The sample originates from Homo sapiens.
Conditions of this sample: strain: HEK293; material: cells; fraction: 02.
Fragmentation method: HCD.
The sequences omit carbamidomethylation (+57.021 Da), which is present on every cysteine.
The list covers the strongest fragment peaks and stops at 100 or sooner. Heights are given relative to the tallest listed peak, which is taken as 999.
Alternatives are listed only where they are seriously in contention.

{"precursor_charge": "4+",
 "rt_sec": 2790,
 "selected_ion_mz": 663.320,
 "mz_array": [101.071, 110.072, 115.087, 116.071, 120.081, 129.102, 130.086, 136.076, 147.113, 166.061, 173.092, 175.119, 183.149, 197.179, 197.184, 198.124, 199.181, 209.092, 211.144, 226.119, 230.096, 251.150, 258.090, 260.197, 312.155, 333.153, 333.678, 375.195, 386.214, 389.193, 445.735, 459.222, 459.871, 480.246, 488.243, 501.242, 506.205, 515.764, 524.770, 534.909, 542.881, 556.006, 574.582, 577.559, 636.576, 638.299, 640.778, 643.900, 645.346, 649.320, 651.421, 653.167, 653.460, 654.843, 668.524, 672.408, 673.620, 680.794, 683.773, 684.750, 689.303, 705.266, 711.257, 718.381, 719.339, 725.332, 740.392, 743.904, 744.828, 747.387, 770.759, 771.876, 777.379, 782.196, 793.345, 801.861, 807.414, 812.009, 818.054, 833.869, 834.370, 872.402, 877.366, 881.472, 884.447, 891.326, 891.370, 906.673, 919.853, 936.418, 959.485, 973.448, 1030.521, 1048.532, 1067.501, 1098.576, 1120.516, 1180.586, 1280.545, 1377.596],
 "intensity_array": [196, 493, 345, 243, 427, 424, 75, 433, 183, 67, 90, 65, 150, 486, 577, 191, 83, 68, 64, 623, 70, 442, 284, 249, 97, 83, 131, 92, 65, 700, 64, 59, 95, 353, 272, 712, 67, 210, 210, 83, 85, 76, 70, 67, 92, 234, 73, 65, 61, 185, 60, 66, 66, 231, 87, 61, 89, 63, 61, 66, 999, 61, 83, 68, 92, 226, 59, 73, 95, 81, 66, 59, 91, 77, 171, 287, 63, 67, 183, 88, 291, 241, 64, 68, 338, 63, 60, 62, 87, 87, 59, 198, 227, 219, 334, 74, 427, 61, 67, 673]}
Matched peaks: {"501.242": "y(4)", "638.299": "y(5) +H", "725.332": "y(6) +S", "872.402": "y(7) +F", "973.448": "y(8) +T", "1120.516": "y(9) +F", "1280.545": "y(10) +C", "640.778": "y(10) 2+", "1377.596": "y(11) +P", "689.303": "y(11) 2+", "459.871": "y(11) 3+", "801.861": "y(13) 2+ +PQ", "534.909": "y(13) 3+", "251.150": "b(2) +LH", "649.320": "b(5) +NFH", "777.379": "b(6) +Q", "389.193": "b(6) 2+", "445.735": "b(7) 2+ +L", "1048.532": "b(9) +SA", "524.770": "b(9) 2+", "680.794": "y(11)-NH3 2+", "793.345": "y(13)-NH3 2+", "959.485": "b(8)-H2O", "480.246": "b(8)-H2O 2+", "1030.521": "b(9)-H2O", "515.764": "b(9)-H2O 2+", "198.124": "internal PQ-CO", "226.119": "internal PQ", "230.096": "internal PC-CO", "258.090": "internal PC", "506.205": "internal PCFT", "101.071": "imm Q", "110.072": "imm H", "120.081": "imm F"}
Sequence: LHNFHQLSAPQPCFTFSHPNRD (0.99)
Mods: only the fixed ones
Intensity explained: 53%
Bonds covered: 13 of 21
From protein: Protein arginine N-methyltransferase 5 (PRMT5, O14744)
Location: 506-527
Protein's organism: Homo sapiens
Measured neutral mass: 2649.251 Da
Order not shown by the fragments: L1-H2, N3-H5, S8-A9, P10-Q11, P19-D22